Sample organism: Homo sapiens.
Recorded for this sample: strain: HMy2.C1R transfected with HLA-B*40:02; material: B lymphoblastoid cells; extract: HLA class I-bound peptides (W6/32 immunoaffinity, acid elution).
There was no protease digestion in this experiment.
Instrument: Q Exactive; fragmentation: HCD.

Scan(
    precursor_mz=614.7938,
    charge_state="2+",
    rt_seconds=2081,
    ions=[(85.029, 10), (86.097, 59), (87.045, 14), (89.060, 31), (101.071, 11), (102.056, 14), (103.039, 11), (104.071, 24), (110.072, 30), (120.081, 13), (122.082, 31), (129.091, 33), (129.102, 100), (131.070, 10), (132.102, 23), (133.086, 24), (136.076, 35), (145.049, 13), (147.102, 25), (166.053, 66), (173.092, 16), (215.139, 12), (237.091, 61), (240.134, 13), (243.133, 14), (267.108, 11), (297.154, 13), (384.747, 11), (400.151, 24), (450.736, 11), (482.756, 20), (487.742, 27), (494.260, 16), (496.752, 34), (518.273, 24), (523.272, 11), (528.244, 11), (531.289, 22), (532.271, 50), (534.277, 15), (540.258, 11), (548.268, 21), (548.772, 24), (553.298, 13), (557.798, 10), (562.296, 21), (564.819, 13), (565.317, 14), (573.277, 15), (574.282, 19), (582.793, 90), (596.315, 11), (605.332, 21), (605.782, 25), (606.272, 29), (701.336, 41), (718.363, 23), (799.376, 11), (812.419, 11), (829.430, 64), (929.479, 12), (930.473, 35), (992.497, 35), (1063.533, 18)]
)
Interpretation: REWTQKYAM(+15.99) (confidence 99%)
Modified residues: oxidation on M9; Precursor error: +2.0 ppm; Share of listed intensity explained: 42%; Cleavages seen: 5 of 8; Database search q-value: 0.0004; Order not fixed by the main ion series: R1-T4
Ion assignments: parent-CH4SO++ (582.79); y1 (166.05); b6 (829.43); y2 (237.09); b8++ (532.27); b5 (701.34); b7 (992.50); immonium Y (136.08); b7++ (496.75); parent-NH3++ (606.27); b7-H2O++ (487.74); parent-H2O++ (605.78); y3 (400.15); b8 (1063.53); y2-CH4SO (173.09); b4 (573.28); immonium E (102.06); immonium Q (101.07); y4 (528.24)